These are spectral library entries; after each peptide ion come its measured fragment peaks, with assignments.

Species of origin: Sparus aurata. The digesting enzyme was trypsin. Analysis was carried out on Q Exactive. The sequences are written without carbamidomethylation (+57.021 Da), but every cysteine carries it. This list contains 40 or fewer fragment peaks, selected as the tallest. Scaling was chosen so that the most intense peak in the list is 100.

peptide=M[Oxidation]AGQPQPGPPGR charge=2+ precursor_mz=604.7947
84.045	11	imm. Q-NH3
84.081	23	?
87.311	10	?
92.614	9	?
101.071	9	imm. Q
129.102	40	?
147.112	13	?
175.118	13	y1
191.084	33	a2
219.079	40	b2
226.118	17	?
265.084	10	?
272.105	13	?
276.101	12	b3
282.892	10	?
293.079	13	?
293.126	26	?
325.132	11	?
343.143	12	?
404.158	24	b4
426.244	10	y4
442.015	13	?
472.185	9	?
522.233	18	?
531.241	11	?
546.246	24	?
553.249	10	?
559.256	12	?
561.253	14	?
568.260	41	?
574.261	14	?
580.318	74	y6
583.266	59	?
590.274	13	?
637.258	12	?
689.345	9	?
736.324	16	?
805.428	100	y8
936.400	12	?
990.499	14	y10
Estimated probability: 0.99

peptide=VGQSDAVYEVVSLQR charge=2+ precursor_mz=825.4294
120.081	13	?
129.102	22	a2
130.085	7	?
136.075	10	imm. Y
143.117	10	?
147.112	9	?
157.096	8	b2
169.096	7	?
174.123	6	?
175.118	21	y1
185.091	7	?
186.086	11	int GQ
201.123	8	int SL
215.137	7	?
216.097	9	int QS
235.082	9	?
252.108	25	?
272.171	48	?
274.102	11	int SDA
282.894	7	?
285.154	15	b3
365.192	8	?
416.260	7	y3
442.018	7	?
487.213	7	b5
503.291	25	y4
540.240	7	b6-H2O
558.250	7	b6
602.359	18	y5
701.426	24	y6
830.471	30	y7
990.505	16	?
993.531	100	y8
1018.556	8	?
1061.541	16	?
1092.602	43	y9
1163.637	29	y10
1278.668	22	y11
1283.572	8	?
1365.696	30	y12
Estimated probability: 0.99